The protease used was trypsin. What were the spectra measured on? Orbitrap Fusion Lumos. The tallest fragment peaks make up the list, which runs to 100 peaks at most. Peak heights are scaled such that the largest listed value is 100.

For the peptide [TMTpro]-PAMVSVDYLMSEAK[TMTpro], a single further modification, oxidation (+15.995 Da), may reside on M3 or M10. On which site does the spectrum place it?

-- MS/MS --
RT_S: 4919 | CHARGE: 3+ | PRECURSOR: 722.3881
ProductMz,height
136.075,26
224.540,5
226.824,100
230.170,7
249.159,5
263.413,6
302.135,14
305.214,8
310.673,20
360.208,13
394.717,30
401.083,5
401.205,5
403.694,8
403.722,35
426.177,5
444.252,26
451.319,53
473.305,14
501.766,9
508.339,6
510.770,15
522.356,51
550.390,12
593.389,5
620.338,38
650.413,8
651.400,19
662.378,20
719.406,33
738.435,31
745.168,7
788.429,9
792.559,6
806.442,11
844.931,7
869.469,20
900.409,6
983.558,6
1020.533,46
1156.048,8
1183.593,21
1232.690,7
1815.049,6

Site assignment: M3 ([TMTpro]-PAM[Oxidation]VSVDYLMSEAK[TMTpro]). Looking at b3 at 620.338, b4 at 719.406 and b7 at 1020.533, the match is with M3, not with M10.

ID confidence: almost certain
Annotated peaks: 451.32 [y1], 522.36 [y2], 651.40 [y3], 738.44 [y4], 869.47 [y5], 473.31 [b2], 620.34 [b3], 719.41 [b4], 806.44 [b5], 1020.53 [b7], 1183.59 [b8], 788.43 [b5-H2O], 1232.69 [b9-CH4SO], 302.14 [internal-SVD], 401.21 [internal-VSVD], 136.08 [imm. Y], 305.21 [whole tag]